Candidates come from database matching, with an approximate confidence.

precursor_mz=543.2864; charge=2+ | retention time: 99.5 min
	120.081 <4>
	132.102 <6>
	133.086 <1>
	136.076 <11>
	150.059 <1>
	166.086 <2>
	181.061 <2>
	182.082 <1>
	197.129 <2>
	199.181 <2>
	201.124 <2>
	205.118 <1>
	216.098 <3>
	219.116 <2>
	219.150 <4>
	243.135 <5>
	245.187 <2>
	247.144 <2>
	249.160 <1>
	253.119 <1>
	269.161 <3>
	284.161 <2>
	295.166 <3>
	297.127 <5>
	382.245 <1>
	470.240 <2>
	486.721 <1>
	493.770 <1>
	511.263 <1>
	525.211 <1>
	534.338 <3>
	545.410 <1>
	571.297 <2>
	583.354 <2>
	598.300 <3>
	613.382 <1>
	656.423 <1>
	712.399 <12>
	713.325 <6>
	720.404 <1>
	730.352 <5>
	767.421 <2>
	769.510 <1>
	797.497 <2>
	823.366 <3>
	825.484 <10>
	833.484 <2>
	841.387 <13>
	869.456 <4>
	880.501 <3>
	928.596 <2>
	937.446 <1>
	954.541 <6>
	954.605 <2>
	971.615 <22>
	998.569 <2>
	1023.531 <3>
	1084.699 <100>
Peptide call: SPVWQDQIL
Match confidence: 0.90
Mods: none
Precursor mass error: +2.7 ppm
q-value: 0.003
Organism: Homo sapiens
Precursor neutral mass: 1084.558 Da
Fragment annotation: 132.102 y1 | 245.187 y2 | 284.161 b3 | 470.240 b4 | 598.300 b5 | 713.325 b6 | 841.387 b7 | 823.366 b7-H2O | 937.446 b8-NH3

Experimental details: Sample organism: Homo sapiens. Keep in mind that nobody digested this sample with a protease before measuring it. Data were collected on Orbitrap Ascend.